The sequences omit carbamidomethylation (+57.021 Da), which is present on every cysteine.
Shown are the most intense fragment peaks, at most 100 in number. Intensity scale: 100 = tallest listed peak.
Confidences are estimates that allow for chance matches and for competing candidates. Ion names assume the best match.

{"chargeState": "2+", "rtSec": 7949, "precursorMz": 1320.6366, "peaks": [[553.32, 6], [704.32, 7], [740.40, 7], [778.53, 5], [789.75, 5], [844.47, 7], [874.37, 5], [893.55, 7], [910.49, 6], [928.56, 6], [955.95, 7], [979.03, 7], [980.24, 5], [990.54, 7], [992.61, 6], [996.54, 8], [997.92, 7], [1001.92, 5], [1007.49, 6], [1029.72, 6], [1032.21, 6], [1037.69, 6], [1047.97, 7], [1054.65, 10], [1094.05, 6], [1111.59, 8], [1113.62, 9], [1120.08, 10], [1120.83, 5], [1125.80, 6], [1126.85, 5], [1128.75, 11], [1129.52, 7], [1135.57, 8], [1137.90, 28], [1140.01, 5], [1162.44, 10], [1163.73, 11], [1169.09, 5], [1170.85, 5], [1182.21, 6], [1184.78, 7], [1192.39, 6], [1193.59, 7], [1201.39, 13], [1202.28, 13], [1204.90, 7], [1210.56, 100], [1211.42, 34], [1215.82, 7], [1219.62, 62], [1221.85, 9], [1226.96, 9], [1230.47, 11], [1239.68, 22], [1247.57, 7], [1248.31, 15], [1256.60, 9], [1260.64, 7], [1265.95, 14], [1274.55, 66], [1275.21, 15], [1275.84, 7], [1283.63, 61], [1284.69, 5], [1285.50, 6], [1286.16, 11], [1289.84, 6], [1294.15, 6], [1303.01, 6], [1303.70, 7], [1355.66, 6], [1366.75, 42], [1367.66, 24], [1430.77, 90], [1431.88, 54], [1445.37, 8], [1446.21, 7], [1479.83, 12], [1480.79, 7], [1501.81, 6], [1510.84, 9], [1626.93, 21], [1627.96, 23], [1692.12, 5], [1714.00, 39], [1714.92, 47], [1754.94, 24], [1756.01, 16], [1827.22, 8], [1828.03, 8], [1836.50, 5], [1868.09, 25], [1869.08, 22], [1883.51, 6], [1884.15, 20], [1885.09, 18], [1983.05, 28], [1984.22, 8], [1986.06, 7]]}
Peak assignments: y10 1113.62, y11 +P 1210.56, y12 +R 1366.75, y13 +L 1479.83, y14 +F 1626.93, y15 +S 1714.00, y17 +GL 1884.15, b12 1274.55, b13 +R 1430.77, b16 +PNI 1754.94, b17 +L 1868.09, b18 +D 1983.05, b20++ +QY 1137.90, y11-NH3 1193.59, b7-NH3 740.40, b9-NH3 910.49, b10-H2O 996.54, b12-H2O 1256.60, b14-NH3 1510.84, y11 isotope 1211.42, y12 isotope 1367.66, b13 isotope 1431.88, y13 isotope 1480.79, y14 isotope 1627.96, y15 isotope 1714.92, b16 isotope 1756.01, b17 isotope 1869.08, y17 isotope 1885.09, b18 isotope 1984.22
Possible peptides:
1. GYAYNSTGLSFLRPNILDQYYGAG, high, 99%
Mass error: -2.6 ppm | Cleavages seen: 11 of 23 | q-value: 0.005 | Measured neutral mass: 2639.259 Da | Cleavage: one end was not made by the enzyme

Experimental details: The sample was prepared from Staphylococcus aureus subsp. aureus str. Newman. Sample details: strain: Newman; material: cells; medium: chemically defined medium without methionine; treatment: methionine addition after methionine deprivation; dose: 10 mM methionine; time: 240 min after methionine addition; method: Orbitrap Elite, label-free. Enzyme: trypsin. Peptide fragmentation: CID. The fragment scans are low resolution (about ±0.5 m/z).